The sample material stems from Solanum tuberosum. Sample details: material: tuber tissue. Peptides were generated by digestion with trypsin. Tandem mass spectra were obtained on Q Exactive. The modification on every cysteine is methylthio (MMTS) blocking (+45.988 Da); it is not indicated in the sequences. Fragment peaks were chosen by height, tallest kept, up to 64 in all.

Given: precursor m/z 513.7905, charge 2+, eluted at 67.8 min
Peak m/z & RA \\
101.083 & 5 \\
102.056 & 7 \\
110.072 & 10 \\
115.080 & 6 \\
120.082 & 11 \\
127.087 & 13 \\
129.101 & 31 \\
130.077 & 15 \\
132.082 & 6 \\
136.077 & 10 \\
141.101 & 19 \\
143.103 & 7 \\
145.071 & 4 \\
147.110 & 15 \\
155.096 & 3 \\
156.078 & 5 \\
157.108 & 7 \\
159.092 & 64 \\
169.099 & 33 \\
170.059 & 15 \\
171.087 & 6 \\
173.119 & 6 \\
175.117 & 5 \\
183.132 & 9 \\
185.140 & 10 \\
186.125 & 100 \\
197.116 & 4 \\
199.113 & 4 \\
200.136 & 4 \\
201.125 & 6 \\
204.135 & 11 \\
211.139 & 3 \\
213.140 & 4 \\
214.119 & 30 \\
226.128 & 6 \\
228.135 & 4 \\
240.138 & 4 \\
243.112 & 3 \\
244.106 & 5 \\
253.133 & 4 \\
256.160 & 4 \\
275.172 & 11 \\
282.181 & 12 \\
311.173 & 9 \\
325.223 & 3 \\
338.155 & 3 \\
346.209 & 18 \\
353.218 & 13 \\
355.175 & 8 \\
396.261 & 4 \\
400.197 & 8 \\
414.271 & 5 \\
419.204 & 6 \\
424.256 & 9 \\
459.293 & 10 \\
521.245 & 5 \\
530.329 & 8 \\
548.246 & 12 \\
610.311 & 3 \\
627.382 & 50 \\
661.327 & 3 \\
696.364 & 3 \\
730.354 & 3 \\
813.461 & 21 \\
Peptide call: NVWPAIAAGK, confident
Chemical formula: C48H75N13O12; Calculated monoisotopic mass: 1025.5658 Da; Precursor error: +0.6 ppm; Bonds covered: 8 of 9; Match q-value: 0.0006; Measured neutral mass: 1025.566 Da; Order not fixed by the main ion series: N1-V2
Ion assignments:
- 129.101: y1-H2O
- 147.110: y1
- 159.092: imm(W)
- 186.125: a2
- 204.135: y2
- 214.119: b2
- 275.172: y3
- 282.181: int. PAI
- 346.209: y4
- 353.218: int. PAIA
- 355.175: int. WPA
- 400.197: b3
- 424.256: int. PAIAA
- 459.293: y5
- 530.329: y6
- 627.382: y7
- 813.461: y8